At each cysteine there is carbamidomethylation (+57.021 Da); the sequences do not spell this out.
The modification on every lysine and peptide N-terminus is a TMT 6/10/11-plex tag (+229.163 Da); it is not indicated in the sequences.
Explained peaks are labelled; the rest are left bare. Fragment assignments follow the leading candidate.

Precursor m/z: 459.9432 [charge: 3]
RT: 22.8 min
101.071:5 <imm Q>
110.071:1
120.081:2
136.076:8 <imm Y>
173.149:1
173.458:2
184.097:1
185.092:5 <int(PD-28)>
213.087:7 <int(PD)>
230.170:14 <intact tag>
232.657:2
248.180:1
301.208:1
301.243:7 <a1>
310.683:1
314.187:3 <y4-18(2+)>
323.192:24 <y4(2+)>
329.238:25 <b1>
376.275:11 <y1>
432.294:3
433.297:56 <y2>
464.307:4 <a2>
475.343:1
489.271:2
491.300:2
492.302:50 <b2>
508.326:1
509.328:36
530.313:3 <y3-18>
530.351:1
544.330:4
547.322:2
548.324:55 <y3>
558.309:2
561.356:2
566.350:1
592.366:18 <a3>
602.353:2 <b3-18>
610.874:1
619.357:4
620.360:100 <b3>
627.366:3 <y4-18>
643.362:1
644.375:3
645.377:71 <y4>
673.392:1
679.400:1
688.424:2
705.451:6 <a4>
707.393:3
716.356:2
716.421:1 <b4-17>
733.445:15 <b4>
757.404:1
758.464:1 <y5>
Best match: VYQLPDGK
ID confidence: 99%
Other candidates: none in contention
Modified residues: only the fixed ones
Theoretical neutral mass: 1376.8069 Da
Precursor error: +0.6 ppm
Explained intensity: 84%
Bond coverage: 7 of 7
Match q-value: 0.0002
Source protein: Actin-related protein T3 (ACTRT3, Q9BYD9)
Position in protein: 236-243
Protein's organism: Homo sapiens
Neutral mass: 1376.808 Da
Order taken from the database: none

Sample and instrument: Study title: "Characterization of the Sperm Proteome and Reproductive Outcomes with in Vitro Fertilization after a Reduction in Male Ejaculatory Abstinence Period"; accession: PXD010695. Sampled organism(s): Homo sapiens. The sample: material: sperm from semen; clinical group: normal. The enzyme used for digestion was trypsin. Which instrument and fragmentation? Orbitrap Fusion and HCD.